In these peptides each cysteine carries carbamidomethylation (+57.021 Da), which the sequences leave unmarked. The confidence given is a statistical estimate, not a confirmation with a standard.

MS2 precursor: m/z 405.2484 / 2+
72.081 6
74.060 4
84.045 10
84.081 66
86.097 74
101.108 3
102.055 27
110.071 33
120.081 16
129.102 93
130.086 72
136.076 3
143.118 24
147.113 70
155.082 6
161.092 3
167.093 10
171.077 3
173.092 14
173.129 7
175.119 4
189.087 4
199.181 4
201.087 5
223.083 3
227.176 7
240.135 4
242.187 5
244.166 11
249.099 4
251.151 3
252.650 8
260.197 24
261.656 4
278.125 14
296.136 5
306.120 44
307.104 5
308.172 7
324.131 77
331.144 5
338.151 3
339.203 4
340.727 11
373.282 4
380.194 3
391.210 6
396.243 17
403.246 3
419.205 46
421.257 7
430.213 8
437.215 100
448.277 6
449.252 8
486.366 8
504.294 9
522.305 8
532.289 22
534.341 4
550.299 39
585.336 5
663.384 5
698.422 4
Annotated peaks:
mz,ion
147.11,y1
260.20,y2
373.28,y3
251.15,b2
437.22,b4
550.30,b5
663.38,b6
129.10,y1-H2O
130.09,y1-NH3
242.19,y2-H2O
419.21,b4-H2O
532.29,b5-H2O
522.31,a5
396.24,parent-H2O²⁺
199.18,int LI-CO
227.18,int LI
84.08,imm. K-NH3
86.10,imm. L/I
101.11,imm. K
110.07,imm. H
Matches:
  HIAN[+0.9840]LIK, 0.99
Formula: C37H64N10O10 | Theoretical neutral mass: 808.4807 Da | Precursor mass error: +1.9 ppm | Intensity explained: 62% | Backbone bonds with an ion: 4 of 6 | Neutral mass: 808.482 Da

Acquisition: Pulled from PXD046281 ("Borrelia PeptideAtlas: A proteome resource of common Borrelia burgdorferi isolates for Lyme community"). Sample from Borreliella burgdorferi. Sample details: run type: fraction series; strain: B31-5A4; extract: total proteome, high pH reversed-phase fractionation; fraction: fraction 12.